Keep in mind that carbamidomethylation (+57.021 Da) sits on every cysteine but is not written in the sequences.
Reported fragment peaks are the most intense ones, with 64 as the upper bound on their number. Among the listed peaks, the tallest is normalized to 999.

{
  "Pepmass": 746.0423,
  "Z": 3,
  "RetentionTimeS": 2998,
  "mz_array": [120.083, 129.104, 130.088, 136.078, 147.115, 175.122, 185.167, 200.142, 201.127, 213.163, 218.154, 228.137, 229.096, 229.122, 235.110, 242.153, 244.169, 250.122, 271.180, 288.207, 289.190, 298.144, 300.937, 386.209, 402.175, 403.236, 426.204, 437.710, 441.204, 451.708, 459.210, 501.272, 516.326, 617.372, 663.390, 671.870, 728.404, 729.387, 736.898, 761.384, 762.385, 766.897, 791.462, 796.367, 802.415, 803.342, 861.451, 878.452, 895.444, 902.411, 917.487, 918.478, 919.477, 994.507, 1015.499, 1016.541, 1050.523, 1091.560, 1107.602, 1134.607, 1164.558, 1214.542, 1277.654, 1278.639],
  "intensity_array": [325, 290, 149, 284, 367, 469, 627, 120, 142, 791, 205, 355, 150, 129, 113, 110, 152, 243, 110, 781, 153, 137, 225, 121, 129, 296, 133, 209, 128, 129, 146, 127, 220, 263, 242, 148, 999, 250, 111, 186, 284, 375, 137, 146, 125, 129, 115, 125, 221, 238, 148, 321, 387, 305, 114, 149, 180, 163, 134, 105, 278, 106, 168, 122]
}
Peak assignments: imm. F at 120.083, y1-H2O at 129.104, y1-NH3 at 130.088, y1 at 147.115, b3 at 242.153, y2 at 244.169, y14²⁺ at 766.897, y7 at 796.367, y15²⁺ at 802.415, y8 at 895.444, y9 at 994.507, y10 at 1107.602
Peptide call: GAIDFEAPEAQIVVDENGHPK
Probability: 90%
Alternatives: none
Chemical formula: C98H150N26O34
Calculated monoisotopic mass: 2235.0808 Da
Precursor error: +10.9 ppm
Bond coverage: 9 of 20
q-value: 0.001
Protein: Ribonuclease R (rnr, A0A5F0MHQ2)
Protein positions: 427-447
Precursor neutral mass: 2235.105 Da
Residues the ladder does not order: G1-I3, D4-E6, P8-Q11, D15-H19

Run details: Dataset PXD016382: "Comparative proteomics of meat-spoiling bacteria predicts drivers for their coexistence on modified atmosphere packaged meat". Experimental condition: material: bacterial cells; medium: meat simulation medium; time: exponential growth phase. Peptides were generated by digestion with trypsin. Acquisition: HCD on Q Exactive HF-X.